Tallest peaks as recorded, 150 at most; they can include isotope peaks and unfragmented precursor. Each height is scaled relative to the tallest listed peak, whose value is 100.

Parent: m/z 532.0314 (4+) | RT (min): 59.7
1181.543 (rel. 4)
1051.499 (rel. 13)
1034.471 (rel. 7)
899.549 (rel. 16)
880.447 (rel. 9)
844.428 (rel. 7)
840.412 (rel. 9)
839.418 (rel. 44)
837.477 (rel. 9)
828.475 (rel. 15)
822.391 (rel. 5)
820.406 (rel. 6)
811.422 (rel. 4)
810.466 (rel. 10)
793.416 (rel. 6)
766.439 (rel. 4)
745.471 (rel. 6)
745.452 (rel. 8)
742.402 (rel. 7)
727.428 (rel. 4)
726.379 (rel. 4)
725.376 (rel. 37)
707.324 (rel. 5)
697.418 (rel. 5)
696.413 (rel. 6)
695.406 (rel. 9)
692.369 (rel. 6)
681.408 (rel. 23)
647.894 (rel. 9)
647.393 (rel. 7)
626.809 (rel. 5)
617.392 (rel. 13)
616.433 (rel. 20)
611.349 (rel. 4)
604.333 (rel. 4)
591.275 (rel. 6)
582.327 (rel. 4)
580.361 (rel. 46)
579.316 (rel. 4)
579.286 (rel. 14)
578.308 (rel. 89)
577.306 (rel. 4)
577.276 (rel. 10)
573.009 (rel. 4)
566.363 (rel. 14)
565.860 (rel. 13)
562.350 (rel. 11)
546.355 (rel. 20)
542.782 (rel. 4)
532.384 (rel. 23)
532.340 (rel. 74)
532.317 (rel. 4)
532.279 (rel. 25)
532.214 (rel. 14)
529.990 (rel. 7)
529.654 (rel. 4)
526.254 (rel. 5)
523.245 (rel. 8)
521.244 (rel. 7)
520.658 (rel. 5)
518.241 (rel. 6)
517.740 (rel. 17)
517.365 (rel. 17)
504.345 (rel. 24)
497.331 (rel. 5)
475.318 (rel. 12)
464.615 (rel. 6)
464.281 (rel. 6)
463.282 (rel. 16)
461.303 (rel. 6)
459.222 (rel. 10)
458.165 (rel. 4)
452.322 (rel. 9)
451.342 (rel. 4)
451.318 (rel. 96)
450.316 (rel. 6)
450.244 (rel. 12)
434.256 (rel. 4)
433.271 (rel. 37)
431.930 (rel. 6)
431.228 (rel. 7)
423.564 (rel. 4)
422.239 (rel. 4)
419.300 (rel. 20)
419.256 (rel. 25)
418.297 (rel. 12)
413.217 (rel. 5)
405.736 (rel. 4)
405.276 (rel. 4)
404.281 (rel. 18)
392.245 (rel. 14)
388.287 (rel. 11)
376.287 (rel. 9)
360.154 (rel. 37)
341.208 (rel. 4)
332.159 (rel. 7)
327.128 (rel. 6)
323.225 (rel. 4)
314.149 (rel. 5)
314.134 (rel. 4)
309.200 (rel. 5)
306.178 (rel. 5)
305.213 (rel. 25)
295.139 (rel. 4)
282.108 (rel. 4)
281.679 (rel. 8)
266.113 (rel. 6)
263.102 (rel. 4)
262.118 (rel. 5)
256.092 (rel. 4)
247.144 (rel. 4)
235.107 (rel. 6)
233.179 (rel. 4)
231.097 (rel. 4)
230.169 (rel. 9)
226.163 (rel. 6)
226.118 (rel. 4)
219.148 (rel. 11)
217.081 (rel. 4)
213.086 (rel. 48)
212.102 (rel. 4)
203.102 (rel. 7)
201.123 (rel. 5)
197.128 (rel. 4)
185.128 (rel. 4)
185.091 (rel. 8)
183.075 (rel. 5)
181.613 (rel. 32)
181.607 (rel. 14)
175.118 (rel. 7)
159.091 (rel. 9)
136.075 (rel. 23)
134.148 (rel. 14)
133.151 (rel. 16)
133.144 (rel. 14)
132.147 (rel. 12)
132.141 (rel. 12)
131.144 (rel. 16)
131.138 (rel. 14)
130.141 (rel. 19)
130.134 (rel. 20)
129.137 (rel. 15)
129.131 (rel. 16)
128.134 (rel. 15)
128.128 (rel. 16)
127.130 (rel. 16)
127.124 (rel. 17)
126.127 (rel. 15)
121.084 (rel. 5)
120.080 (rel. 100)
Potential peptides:
#1 (tmtpro)-SADFNPDFVFTEK(tmtpro) - almost certain
Modifications: a TMTpro tag on the N-terminus and a TMTpro tag on K13
Elemental formula: C86[13C]14H147N17[15N]4O29
Monoisotopic mass: 2124.1025 Da
Mass error: -2.8 ppm
Matched intensity: 47%
Backbone bonds with an ion: 10 of 12
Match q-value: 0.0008
Protein: Probable ATP-dependent RNA helicase DDX27 (DDX27, Q96GQ7)
Protein positions: 48-60
Organism: Homo sapiens
Observed mass: 2124.096 Da
Fragment annotation: F immonium at 120.080 | F immonium M+1 at 121.084 | reporter ion at 126.127 | reporter ion at 127.124 | reporter ion at 127.130 | reporter ion at 128.128 | reporter ion at 128.134 | reporter ion at 129.131 | reporter ion at 129.137 | reporter ion at 130.134 | reporter ion at 130.141 | reporter ion at 131.138 | reporter ion at 131.144 | reporter ion at 132.141 | reporter ion at 132.147 | reporter ion at 133.144 | reporter ion at 133.151 | reporter ion at 134.148 | y1²⁺ at 226.163 | y2-H2O²⁺ at 281.679 | cleaved tag at 305.213 | internal NPD at 327.128 | y3²⁺ at 341.208 | internal PDF at 360.154 | b1 at 392.245 | y4-H2O²⁺ at 405.736 | y1 at 451.318 | y1 M+1 at 452.322 | internal PDFV at 459.222 | b2 at 463.282 | b2 M+1 at 464.281 | y2-H2O at 562.350 | b3 at 578.308 | b3 M+1 at 579.316 | y2 at 580.361 | y3 at 681.408 | b4 at 725.376 | b4 M+1 at 726.379 | y4-H2O at 810.466 | a5 at 811.422 | b5-NH3 at 822.391 | y4 at 828.475 | b5 at 839.418 | b7-NH3 at 1034.471 | b7 at 1051.499 | b8-NH3 at 1181.543

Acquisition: The sample comes from Homo sapiens. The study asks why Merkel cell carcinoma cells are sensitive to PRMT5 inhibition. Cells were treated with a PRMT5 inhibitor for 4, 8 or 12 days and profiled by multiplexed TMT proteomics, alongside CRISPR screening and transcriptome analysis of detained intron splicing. Experimental condition: material: Merkel cell carcinoma cells. Digest: trypsin. Spectra were recorded on Orbitrap Eclipse using HCD fragmentation.